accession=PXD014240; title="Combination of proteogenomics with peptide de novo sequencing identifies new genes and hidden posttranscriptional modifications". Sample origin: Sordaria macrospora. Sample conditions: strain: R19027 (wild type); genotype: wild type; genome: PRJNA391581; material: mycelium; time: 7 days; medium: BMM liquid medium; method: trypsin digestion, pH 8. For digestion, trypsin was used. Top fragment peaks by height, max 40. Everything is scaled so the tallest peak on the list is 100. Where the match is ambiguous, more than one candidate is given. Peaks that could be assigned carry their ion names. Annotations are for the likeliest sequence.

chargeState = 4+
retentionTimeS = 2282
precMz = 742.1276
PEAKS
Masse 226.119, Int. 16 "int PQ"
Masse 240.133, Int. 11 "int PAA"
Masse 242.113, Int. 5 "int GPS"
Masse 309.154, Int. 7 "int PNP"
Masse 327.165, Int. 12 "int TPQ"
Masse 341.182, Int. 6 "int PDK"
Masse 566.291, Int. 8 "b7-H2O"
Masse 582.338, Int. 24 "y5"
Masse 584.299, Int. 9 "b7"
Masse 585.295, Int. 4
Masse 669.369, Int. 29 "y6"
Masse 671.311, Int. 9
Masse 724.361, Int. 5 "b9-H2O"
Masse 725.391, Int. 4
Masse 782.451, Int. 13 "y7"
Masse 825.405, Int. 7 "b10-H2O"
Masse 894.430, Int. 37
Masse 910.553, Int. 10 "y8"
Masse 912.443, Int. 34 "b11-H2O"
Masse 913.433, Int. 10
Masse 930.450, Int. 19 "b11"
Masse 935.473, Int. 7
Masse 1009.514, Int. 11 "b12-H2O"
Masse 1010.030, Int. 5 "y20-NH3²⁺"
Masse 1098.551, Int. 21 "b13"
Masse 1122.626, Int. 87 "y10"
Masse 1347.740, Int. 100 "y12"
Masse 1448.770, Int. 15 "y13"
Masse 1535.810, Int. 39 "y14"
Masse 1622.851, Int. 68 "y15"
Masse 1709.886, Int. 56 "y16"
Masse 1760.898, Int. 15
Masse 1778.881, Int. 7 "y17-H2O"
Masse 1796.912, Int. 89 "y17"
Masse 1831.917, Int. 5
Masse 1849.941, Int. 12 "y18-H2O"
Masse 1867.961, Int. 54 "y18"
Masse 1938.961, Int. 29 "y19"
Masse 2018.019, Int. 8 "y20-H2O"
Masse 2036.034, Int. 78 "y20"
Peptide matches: {"LGGPSTASATSPAASSSSTPQPDKISPNPVR": 0.99}
Calculated monoisotopic mass: 2964.4789 Da
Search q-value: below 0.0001
Source protein: U-box domain-containing protein (SMACR_04077, A0A8S8ZK50)
Taxon: Sordaria macrospora
Order not shown by the fragments: L1-A7, S8-S11, P20-Q21, P22-D23, P27-R31